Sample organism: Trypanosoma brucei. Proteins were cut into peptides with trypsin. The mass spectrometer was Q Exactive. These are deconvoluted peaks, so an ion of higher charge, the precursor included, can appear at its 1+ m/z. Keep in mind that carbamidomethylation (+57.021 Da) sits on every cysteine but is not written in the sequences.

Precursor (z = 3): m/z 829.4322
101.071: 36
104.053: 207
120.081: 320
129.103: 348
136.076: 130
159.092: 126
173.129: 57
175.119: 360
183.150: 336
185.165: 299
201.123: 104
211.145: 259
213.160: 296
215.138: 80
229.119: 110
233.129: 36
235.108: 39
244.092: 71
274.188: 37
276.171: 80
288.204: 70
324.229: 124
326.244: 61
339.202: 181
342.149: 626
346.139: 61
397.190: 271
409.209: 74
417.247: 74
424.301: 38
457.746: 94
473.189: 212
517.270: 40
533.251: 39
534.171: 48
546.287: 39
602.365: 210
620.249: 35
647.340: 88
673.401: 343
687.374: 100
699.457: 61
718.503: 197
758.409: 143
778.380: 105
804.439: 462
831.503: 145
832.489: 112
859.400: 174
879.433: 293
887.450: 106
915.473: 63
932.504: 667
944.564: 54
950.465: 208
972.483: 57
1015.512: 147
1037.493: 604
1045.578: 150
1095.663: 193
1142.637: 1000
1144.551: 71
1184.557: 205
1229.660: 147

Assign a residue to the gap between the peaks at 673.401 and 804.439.
The match is methionine (M): gap 131.038, residue mass 131.040.

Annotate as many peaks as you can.
y1 +R at 175.119 | y2 +V at 274.188 | y5 +TNI at 602.365 | y6 +A at 673.401 | y7 +M at 804.439 | y8 +Q at 932.504 | y9 +I at 1045.578 | y10 +P at 1142.637 | y11 +S at 1229.660 | b2 +VI at 213.160 | b3 +L at 326.244 | b8 at 859.400 | b9 +I at 972.483 | b11 +GD at 1144.551 | y8-NH3 at 915.473 | y8-H2O^2 at 457.746 | a2 at 185.165 | int. LS-CO at 173.129 | int. PI-CO at 183.150 | int. LS at 201.123 | int. PI at 211.145 | int. LT at 215.138 | int. DI at 229.119 | int. PIQ at 339.202 | immonium Q at 101.071 | immonium M at 104.053

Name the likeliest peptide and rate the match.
{"VILTDSDDIGDLSPIQMATNIVR": "99%"}

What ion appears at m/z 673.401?
What appears at m/z 673.401 is y6, namely the last 6 residues (ATNIVR), charge 1+.

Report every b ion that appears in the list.
b2, b3, b8, b9 and b11.

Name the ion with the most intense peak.
The identity of the m/z 1142.637 peak is y10: the last 10 residues (PIQMATNIVR), charge 1+.

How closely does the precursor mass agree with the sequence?
+0.5 ppm, based on a calculated m/z of 829.4317.